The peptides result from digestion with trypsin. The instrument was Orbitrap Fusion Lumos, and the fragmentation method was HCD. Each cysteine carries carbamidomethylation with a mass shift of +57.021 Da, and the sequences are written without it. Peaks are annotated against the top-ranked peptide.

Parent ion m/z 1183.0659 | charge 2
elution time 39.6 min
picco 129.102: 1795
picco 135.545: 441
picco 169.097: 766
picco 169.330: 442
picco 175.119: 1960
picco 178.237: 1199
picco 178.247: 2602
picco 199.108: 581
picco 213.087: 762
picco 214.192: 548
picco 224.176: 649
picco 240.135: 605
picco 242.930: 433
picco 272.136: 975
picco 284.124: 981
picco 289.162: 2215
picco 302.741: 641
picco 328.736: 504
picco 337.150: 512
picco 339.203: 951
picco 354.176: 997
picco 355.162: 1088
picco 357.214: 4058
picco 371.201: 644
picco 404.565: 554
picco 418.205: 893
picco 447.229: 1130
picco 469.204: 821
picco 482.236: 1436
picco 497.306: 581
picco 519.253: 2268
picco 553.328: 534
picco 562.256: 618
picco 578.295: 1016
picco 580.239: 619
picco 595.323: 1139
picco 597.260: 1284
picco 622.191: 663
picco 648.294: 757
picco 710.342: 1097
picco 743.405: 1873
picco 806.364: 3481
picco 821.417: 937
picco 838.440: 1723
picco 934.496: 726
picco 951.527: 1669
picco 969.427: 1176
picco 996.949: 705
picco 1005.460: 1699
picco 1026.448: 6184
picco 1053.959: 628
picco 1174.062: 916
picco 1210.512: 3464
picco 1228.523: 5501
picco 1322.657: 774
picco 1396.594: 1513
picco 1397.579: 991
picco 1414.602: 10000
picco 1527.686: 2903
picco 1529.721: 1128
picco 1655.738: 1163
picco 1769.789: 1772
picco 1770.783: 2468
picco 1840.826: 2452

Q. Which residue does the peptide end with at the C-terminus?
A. Arginine (R)

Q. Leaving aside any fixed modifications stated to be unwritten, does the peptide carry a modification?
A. Yes, this peptide has oxidation on W11.

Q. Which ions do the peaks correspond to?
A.
internal-PA: 169.097
y1: 175.119
internal-DP: 213.087
a2: 214.192
b2-H2O: 224.176
internal-PAA: 240.135
y2-NH3: 272.136
internal-DPA: 284.124
y2: 289.162
b3-H2O: 339.203
internal-PAAN: 354.176
internal-DPAA: 355.162
b3: 357.214
y3: 418.205
internal-PAANQ: 482.236
y4: 519.253
internal-PAANQI: 595.323
y5: 648.294
y7: 806.364
b8-NH3: 821.417
b8: 838.440
b9-NH3: 934.496
b9: 951.527
y8: 969.427
y9: 1026.448
y18-NH3²⁺: 1053.959
parent-H2O²⁺: 1174.062
y10-H2O: 1210.512
y10: 1228.523
b11-NH3: 1322.657
y11-H2O: 1396.594
y11-NH3: 1397.579
y11: 1414.602
y12: 1527.686
y13: 1655.738
y14: 1769.789
y14 isotope: 1770.783
y15: 1840.826

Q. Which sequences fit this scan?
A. KIDPAANQIWW[Oxidation]GYGTETENR
Confidence in the match: 90%
Other possibilities: none

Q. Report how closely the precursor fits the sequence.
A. Error +1.6 ppm vs. calculated m/z 1183.0640.